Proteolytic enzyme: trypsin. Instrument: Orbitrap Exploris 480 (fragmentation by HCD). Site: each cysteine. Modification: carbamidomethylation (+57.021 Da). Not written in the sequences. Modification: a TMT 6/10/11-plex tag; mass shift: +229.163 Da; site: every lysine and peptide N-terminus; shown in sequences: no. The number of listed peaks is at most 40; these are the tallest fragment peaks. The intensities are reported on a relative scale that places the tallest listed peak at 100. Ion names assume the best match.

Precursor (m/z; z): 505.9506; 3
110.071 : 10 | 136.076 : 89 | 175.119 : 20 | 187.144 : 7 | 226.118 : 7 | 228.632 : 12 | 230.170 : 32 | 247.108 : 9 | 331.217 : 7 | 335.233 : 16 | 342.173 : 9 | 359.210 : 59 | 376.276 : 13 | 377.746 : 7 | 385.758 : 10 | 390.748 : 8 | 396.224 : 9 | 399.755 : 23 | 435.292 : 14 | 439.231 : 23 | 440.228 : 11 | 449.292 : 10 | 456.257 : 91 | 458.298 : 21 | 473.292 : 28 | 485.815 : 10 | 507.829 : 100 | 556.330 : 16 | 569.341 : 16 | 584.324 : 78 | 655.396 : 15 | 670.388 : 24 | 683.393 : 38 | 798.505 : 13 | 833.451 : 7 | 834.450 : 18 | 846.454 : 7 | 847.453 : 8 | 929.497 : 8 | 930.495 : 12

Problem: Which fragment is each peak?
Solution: imm Y at 136.076 | b_3 at 584.324 | b_1 at 359.210 | b_4 at 683.393 | whole tag at 230.170 | y_6 at 670.388 | y_4-NH3 at 439.231 | y_1 at 175.119 | a_3 at 556.330 | y_5 at 569.341 | a_4 at 655.396 | y_4++ at 228.632 | b_6-H2O at 929.497 | b_5 at 846.454 | y_7 at 833.451 | a_1 at 331.217 | PQ internal at 226.118

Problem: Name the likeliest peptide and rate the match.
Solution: EPQVYTLPPSR
Confidence: secure

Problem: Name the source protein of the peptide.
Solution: Immunoglobulin gamma-1 heavy chain (P0DOX5), residues 347 to 357 (not unique: other genes encoding it, 3).

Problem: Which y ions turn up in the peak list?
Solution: y1, y4, y5, y6 and y7.

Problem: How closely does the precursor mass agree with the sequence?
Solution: Theoretical m/z 505.9505; mass error +0.3 ppm.

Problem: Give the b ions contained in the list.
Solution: b1, b3, b4 and b5.